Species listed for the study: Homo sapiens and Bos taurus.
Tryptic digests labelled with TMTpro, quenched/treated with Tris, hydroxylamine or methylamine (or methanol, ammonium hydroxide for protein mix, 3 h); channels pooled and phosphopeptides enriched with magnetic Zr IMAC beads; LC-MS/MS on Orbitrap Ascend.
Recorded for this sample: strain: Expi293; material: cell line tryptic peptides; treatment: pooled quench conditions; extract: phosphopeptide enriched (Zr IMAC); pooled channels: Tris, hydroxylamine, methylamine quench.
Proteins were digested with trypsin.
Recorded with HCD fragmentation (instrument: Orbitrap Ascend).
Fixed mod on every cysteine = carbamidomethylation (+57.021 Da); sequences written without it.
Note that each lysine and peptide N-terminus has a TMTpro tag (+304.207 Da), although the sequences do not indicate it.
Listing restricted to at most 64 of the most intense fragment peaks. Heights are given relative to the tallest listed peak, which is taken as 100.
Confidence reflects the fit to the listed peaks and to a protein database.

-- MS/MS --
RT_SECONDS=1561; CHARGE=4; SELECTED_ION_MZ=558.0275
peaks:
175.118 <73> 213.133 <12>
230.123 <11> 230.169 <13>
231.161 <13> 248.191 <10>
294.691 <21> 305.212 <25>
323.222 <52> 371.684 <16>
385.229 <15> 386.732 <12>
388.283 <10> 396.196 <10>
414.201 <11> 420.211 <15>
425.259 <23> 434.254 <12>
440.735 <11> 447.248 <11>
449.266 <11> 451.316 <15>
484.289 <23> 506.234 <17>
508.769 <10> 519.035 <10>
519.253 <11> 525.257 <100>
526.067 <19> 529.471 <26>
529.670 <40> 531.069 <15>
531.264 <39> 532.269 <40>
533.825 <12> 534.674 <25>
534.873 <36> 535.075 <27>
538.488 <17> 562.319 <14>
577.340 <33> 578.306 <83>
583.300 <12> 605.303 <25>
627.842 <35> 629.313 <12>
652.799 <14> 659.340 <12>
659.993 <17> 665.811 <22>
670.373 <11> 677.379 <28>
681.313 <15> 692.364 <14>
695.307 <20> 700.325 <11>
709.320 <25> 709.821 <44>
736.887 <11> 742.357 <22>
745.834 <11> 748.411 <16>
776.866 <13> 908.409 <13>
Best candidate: SGEVAEGEARS[Phospho]PSHK (0.75); or SGEVAEGEARSPS[Phospho]HK (0.25)
Source protein: E3 SUMO-protein ligase CBX4 (CBX4, O00257); Location: 281-295; Organism: Homo sapiens
Annotation (top candidate): 294.691 y2^2 | 305.212 tag ion | 386.732 y4^2 | 449.266 b2 | 451.316 y1 | 578.306 b3 | 627.842 y9-H3PO4^2 | 677.379 b4 | 692.364 y10-H3PO4^2 | 748.411 b5 | 776.866 y11^2